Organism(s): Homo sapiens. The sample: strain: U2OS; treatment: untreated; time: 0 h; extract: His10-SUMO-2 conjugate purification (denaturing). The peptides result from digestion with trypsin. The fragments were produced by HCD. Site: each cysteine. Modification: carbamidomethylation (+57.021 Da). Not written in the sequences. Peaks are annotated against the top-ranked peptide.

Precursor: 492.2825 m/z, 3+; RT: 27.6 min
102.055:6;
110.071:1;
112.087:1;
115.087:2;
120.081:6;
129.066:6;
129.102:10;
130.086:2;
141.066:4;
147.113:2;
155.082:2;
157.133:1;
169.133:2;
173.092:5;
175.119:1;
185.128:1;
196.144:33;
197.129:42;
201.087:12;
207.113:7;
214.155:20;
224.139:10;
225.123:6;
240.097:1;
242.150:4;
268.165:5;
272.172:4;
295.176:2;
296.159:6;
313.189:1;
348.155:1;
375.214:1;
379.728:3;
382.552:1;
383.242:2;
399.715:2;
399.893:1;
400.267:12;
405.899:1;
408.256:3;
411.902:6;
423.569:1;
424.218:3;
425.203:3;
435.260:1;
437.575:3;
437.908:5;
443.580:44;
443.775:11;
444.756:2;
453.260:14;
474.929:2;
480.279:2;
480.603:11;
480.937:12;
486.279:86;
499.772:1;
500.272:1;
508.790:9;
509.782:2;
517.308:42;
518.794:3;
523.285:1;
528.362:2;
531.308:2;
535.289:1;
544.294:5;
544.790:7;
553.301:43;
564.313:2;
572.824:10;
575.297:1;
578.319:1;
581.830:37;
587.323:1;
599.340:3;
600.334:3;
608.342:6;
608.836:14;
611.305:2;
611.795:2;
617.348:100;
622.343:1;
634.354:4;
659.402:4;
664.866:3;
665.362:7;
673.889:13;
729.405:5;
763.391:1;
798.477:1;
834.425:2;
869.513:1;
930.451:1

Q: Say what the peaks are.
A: y10++ 617.348 | precursor-H2O+++ 486.279 | y8++ 517.308 | y9++ 581.830 | a2+ 214.155 | y10-NH3++ 608.836 | y11++ 673.889 | AE internal 201.087 | y3+ 400.267 | y7++ 443.775 | b2-H2O+ 224.139 | y9-H2O++ 572.824 | y1-H2O+ 129.102 | y8-NH3++ 508.790 | y10+++ 411.902 | y10-H2O++ 608.342 | b2-NH3+ 225.123 | imm F 120.081 | b3-NH3+ 296.159 | imm E 102.055 | AE-CO internal 173.092 | y5+ 659.402 | b2+ 242.150 | b11++ 664.866 | y6++ 408.256 | b4-H2O+ 424.218 | b4-NH3+ 425.203 | y4+ 528.362 | y1-NH3+ 130.086 | y1+ 147.113 | b7-H2O++ 399.715 | b3-H2O+ 295.176 | y3-NH3+ 383.242 | y7-NH3++ 435.260 | y7-NH3+ 869.513 | FAR internal 375.214 | AEF internal 348.155 | imm R-NH3 112.087 | y6-NH3+ 798.477 | LA-CO internal 157.133 | LA internal 185.128 | b3+ 313.189 | b8-NH3+ 930.451

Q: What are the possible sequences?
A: QLAEFARMKPRK
Conf.: high